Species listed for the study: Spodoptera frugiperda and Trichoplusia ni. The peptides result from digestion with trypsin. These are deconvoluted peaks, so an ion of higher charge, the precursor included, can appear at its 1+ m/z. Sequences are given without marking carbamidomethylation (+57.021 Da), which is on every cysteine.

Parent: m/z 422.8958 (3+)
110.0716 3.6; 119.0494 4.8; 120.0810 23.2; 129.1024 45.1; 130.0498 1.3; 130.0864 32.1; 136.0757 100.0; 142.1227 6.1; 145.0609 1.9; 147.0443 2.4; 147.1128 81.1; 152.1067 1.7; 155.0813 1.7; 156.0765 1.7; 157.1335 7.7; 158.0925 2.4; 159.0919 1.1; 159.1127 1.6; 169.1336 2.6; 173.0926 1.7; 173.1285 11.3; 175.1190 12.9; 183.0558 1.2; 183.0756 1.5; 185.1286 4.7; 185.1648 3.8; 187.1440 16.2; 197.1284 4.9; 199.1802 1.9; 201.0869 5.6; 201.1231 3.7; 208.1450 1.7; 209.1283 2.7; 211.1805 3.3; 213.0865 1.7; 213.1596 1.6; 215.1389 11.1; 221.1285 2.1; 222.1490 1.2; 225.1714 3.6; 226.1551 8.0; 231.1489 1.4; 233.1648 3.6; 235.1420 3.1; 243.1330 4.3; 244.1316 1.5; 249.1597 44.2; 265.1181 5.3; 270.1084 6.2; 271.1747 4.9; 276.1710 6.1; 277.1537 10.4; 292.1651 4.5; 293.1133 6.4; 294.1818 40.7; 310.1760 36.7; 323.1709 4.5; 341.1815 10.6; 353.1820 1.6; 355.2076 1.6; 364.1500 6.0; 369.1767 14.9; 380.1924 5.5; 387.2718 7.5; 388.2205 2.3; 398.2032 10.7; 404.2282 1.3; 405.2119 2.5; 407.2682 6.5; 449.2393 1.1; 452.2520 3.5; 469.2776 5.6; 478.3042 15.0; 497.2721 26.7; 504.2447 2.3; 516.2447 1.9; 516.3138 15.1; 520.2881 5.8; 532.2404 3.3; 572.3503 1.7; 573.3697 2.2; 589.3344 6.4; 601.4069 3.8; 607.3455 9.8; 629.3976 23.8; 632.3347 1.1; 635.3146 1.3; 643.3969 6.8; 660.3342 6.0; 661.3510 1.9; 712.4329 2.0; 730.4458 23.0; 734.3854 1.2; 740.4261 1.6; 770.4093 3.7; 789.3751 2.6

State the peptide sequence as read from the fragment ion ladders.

Precursor: m/z 422.8958; charge: 3+; neutral mass: 1265.666 Da.

Stepping through the y ions from the C-terminus, beginning from water plus a proton (19.018):
y1 147.1128: +128.0950 = K
y2 294.1818: +147.0690 = F
y3 407.2682: +113.0864 = L/I
y4 478.3042: +71.0360 = A
y5 607.3455: +129.0413 = E
y6 770.4093: +163.0638 = Y
Difference between MH+ and the last y ion: 496.26 = a gap of unknown composition

Beginning at a proton (1.007), read the b ions from the N-terminus:
b2 226.1551: +225.1478 = a gap, perhaps K + P
b3 341.1815: +115.0264 = possibly D
b4 398.2032: +57.0217 = G
b5 497.2721: +99.0689 = V
b6 660.3342: +163.0621 = Y
b7 789.3751: +129.0409 = E

From these steps alone: {225.1478}{115.0264}GVYEALFK. Leu and Ile weigh the same, so both are written L.

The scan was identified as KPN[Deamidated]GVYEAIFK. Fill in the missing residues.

Gap 225.1478 -> KP (225.148)
Gap 115.0264 -> N[Deamidated] (115.027)
The whole peptide comes to 1265.666 Da, against 1265.666 measured.

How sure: 0.99
Assigned peaks:
120.0810 → imm(F)
129.1024 → y1-H2O
130.0864 → y1-NH3
136.0757 → imm(Y)
147.1128 → y1
157.1335 → int AI-CO
173.0926 → int EA-CO
183.0756 → int EA-H2O
185.1286 → int AI
201.0869 → int EA
208.1450 → b2-H2O
209.1283 → b2-NH3
213.0865 → int PN[Deamidated]
226.1551 → b2
265.1181 → int YE-CO
270.1084 → int PN[Deamidated]G
276.1710 → y2-H2O
277.1537 → y2-NH3
293.1133 → int YE
294.1818 → y2
323.1709 → b3-H2O
341.1815 → b3
364.1500 → int YEA
369.1767 → int PN[Deamidated]GV
380.1924 → b4-H2O
398.2032 → b4
407.2682 → y3
469.2776 → a5
478.3042 → y4
497.2721 → b5
532.2404 → int PN[Deamidated]GVY
589.3344 → y5-H2O
607.3455 → y5
660.3342 → b6
770.4093 → y6
789.3751 → b7